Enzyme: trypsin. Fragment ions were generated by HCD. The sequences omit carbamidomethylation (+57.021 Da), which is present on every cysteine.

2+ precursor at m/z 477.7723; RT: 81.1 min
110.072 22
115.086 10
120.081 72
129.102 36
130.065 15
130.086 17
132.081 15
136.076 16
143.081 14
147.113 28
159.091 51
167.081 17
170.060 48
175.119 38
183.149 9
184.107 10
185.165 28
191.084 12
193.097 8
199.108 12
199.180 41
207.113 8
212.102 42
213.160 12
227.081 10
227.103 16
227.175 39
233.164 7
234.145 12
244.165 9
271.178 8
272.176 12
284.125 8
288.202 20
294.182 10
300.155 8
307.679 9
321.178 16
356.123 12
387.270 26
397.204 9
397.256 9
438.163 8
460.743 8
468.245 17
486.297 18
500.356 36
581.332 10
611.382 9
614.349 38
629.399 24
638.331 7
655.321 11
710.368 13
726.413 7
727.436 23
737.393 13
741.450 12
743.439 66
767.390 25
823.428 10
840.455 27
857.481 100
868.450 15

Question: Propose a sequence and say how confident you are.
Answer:
1) PNNELVIR, 0.99

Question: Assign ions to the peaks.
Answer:
- y1, 175.12
- a2, 184.11
- b2, 212.10
- y2-NH3, 271.18
- y2, 288.20
- y3, 387.27
- b4-NH3, 438.16
- y4, 500.36
- y5-H2O, 611.38
- y5, 629.40
- y6-NH3, 726.41
- y6, 743.44
- y7-NH3, 840.46
- y7, 857.48

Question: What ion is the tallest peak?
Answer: The ion y7 accounts for m/z 857.481: the last 7 residues (NNELVIR), charge 1+.

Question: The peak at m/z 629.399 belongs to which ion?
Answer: The annotation at m/z 629.399 is y5, which stands for the last 5 residues (ELVIR), charge 1+.

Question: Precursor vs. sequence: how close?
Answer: The calculated m/z comes out at 477.7720, for an error of +0.6 ppm.

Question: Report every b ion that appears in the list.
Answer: b2.